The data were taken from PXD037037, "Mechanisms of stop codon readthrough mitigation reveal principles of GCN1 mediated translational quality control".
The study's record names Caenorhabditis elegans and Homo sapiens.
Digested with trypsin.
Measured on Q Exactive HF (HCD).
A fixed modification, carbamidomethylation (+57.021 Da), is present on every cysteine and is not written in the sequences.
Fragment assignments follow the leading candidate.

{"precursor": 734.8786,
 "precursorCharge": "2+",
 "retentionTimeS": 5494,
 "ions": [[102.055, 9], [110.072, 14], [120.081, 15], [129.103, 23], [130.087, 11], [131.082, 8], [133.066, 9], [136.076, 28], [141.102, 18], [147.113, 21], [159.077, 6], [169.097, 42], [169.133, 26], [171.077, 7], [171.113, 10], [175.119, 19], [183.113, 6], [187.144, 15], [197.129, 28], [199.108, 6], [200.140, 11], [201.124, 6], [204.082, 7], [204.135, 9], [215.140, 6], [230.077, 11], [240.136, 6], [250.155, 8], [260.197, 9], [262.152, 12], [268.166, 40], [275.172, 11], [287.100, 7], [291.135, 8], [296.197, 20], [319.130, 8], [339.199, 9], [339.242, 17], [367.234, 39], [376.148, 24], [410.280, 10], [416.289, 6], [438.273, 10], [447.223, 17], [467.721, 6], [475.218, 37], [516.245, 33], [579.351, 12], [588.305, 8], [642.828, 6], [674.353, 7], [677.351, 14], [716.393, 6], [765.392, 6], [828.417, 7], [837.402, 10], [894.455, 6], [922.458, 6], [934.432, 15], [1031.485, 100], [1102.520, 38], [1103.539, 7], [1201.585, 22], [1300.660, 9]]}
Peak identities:
| m/z | ion |
|---|---|
| 175.119 | y1 |
| 262.152 | y2 |
| 934.432 | y8 |
| 467.721 | y8 2+ |
| 1031.485 | y9 |
| 516.245 | y9 2+ |
| 1102.520 | y10 |
| 1201.585 | y11 |
| 1300.660 | y12 |
| 169.097 | b2 |
| 268.166 | b3 |
| 367.234 | b4 |
| 438.273 | b5 |
| 250.155 | b3-H2O |
| 141.102 | a2 |
| 339.242 | a4 |
| 410.280 | a5 |
| 169.133 | PV-CO internal |
| 171.113 | VA internal |
| 197.129 | PV internal |
| 296.197 | PVV internal |
| 102.055 | imm(E) |
Call: APVVAPPMSEVESR (confident)
Monoisotopic mass: 1467.7392 Da
Intensity explained: 54%
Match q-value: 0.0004
From protein: Large ribosomal subunit protein mL46 (mrpl-46, C0VXV6)
Precursor neutral mass: 1467.743 Da